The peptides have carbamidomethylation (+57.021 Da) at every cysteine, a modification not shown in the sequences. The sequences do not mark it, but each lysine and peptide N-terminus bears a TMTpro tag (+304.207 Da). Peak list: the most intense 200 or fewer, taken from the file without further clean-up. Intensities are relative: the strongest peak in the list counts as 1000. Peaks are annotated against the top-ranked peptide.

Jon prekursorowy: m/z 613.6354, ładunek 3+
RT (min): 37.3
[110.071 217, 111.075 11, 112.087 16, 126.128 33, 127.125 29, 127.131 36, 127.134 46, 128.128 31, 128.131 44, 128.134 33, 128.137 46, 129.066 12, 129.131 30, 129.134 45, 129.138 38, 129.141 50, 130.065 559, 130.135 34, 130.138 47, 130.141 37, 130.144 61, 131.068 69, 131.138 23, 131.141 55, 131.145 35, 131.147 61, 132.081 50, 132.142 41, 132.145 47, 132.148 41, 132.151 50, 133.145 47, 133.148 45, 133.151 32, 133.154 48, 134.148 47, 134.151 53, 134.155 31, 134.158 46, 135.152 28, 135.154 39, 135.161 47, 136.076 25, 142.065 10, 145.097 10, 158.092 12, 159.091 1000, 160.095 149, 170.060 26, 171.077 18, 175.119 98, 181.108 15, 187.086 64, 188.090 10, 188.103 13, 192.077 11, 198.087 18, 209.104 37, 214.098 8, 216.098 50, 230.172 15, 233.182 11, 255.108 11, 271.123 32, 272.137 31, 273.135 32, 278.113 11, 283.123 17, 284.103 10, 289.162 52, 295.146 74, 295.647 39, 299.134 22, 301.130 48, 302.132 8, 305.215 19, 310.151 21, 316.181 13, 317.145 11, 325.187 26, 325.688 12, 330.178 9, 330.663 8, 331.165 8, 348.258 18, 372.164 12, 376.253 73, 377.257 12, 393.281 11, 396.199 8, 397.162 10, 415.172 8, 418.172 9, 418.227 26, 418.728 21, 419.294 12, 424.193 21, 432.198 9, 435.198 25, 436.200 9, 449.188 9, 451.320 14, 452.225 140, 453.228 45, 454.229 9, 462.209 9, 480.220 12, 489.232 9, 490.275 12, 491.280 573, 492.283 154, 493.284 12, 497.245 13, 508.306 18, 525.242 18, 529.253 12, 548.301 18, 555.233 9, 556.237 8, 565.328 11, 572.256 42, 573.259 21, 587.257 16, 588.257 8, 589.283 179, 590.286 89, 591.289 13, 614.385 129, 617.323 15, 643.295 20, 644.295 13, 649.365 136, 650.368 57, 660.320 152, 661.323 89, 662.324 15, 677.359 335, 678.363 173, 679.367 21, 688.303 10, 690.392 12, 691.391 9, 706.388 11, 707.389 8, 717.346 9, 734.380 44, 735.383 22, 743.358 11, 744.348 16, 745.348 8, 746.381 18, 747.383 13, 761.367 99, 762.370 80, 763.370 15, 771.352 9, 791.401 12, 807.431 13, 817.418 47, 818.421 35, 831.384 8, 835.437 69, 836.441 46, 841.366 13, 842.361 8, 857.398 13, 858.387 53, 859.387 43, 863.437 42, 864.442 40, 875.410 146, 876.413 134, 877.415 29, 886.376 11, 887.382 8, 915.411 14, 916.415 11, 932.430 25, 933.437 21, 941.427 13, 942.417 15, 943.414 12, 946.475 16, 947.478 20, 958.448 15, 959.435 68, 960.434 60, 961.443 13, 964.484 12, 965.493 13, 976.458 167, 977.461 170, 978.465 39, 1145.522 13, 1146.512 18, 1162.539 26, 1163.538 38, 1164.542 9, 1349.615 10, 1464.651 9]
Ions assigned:
imm(H) 110.071
imm(H) iso1 111.075
imm(R-17) 112.087
reporter ion 126.128
reporter ion 127.125
reporter ion 127.131
reporter ion 127.134
reporter ion 128.128
reporter ion 128.131
reporter ion 128.134
reporter ion 128.137
reporter ion 129.131
reporter ion 129.134
reporter ion 129.138
reporter ion 129.141
reporter ion 130.135
reporter ion 130.138
reporter ion 130.141
reporter ion 130.144
reporter ion 131.138
reporter ion 131.141
reporter ion 131.145
reporter ion 131.147
reporter ion 132.142
reporter ion 132.145
reporter ion 132.148
reporter ion 132.151
reporter ion 133.145
reporter ion 133.148
reporter ion 133.151
reporter ion 133.154
reporter ion 134.148
reporter ion 134.151
reporter ion 134.155
reporter ion 134.158
reporter ion 135.152
reporter ion 135.154
reporter ion 135.161
imm(Y) 136.076
y1-17 158.092
imm(W) 159.091
imm(W) iso1 160.095
y1 175.119
int(AH-28) 181.108
int(TN-28) 188.103
int(TN-18) 198.087
int(AH) 209.104
int(TN) 216.098
y2-17 272.137
int(HY-28) 273.135
int(YN) 278.113
y2 289.162
y4^2+ 295.146
y4^2+ iso1 295.647
int(TNT-18) 299.134
int(HY) 301.130
int(HY) iso1 302.132
intact tag 305.215
int(TAH) 310.151
int(TNT) 317.145
y5^2+ 330.663
a1 348.258
int(AHY) 372.164
b1 376.253
b1 iso1 377.257
int(HYN) 415.172
int(NTAH) 424.193
y3-17 435.198
y3-17 iso1 436.200
y3 452.225
y3 iso1 453.228
y3 iso2 454.229
y8-17^2+ 480.220
b2 491.280
b2 iso1 492.283
b2 iso2 493.284
y4-17 572.256
y4-17 iso1 573.259
int(WWTN) 588.257
y4 589.283
y4 iso1 590.286
y4 iso2 591.289
y5-17 643.295
y5-17 iso1 644.295
a3 649.365
a3 iso1 650.368
y5 660.320
y5 iso1 661.323
y5 iso2 662.324
b3 677.359
b3 iso1 678.363
b3 iso2 679.367
y6-18 743.358
y6-17 744.348
y6-17 iso1 745.348
y6 761.367
y6 iso1 762.370
y6 iso2 763.370
a4 835.437
a4 iso1 836.441
y7-18 857.398
y7-17 858.387
y7-17 iso1 859.387
b4 863.437
b4 iso1 864.442
y7 875.410
y7 iso1 876.413
y7 iso2 877.415
b5-18 946.475
y8-18 958.448
y8-17 959.435
y8-17 iso1 960.434
y8-17 iso2 961.443
b5 964.484
b5 iso1 965.493
y8 976.458
y8 iso1 977.461
y8 iso2 978.465
y9-17 1145.522
y9 1162.539
y9 iso1 1163.538
y9 iso2 1164.542
Interpretation: ADWWTNTAHYNR (firm, 99%)
Monoisotopic mass: 1837.8821 Da | Matched intensity: 79% | Organism: Homo sapiens

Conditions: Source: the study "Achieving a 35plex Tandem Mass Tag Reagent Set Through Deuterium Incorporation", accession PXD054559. Origin (species): Homo sapiens. The sample: material: cells. Digestion was done with trypsin. Peptides were fragmented with HCD.